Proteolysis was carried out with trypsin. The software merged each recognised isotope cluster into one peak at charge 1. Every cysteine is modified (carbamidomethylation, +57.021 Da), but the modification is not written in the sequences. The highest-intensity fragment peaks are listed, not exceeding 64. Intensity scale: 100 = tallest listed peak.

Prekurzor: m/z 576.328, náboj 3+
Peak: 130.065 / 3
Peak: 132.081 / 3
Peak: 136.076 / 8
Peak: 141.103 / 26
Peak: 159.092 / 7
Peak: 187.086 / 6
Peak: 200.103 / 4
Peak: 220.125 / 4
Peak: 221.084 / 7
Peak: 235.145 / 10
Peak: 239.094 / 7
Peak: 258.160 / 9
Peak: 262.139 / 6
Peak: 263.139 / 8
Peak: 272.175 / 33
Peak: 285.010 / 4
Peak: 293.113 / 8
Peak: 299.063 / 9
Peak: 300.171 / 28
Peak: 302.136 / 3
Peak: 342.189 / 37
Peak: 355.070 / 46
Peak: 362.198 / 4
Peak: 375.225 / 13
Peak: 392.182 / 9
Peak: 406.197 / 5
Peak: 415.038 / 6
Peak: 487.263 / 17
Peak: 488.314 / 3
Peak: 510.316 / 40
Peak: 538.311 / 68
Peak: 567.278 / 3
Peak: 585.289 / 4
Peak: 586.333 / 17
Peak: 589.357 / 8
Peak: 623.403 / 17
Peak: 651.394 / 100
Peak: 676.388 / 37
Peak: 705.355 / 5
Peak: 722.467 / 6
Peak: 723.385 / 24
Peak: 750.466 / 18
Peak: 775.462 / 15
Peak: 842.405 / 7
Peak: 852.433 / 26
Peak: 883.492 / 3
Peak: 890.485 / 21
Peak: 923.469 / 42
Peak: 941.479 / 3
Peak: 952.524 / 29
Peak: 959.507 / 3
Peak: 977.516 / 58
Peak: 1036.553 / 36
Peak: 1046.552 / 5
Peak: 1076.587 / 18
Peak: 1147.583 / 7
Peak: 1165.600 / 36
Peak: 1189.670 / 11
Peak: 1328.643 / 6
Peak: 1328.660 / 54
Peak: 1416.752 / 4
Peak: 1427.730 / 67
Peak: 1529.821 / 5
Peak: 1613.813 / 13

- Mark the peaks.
  262.139: y2 +DK, 375.225: y3 +L, 488.314: y4 +I, 589.357: y5 +T, 676.388: y6 +S, 775.462: y7 +V, 890.485: y8 +D, 977.516: y9 +S, 1076.587: y10 +V, 1189.670: y11 +L, 342.189: b3 +RGQ, 220.125: b4^2 +P, 538.311: b5 +V, 651.394: b6 +L, 750.466: b7 +V, 952.524: b9 +SD, 959.507: y9-18, 586.333: y11-18^2, 510.316: a5, 623.403: a6, 722.467: a7, 302.136: int(VSD)

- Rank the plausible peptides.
  RGQPVLVSDVSTILDK
Estimated confidence: very strong, 99%
Other possibilities: none found